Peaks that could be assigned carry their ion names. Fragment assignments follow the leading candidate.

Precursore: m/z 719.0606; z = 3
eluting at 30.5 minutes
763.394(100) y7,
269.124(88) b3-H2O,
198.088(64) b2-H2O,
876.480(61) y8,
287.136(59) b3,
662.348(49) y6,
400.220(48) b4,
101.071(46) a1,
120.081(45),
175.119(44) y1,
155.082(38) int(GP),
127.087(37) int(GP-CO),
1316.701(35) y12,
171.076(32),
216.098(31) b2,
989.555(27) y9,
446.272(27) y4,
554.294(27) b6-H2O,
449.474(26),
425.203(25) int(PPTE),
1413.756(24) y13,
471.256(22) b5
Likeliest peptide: [Carbamidomethyl]-ASALATIGPPTELITSEVTAR, probability 0.75

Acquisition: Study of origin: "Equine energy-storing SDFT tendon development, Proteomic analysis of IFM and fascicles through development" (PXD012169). Derived from Equus caballus. The sample: material: superficial digital flexor tendon fascicles; time: foetus (6-9 months gestation). Enzymatic digestion was performed using trypsin. Data acquired on Q Exactive.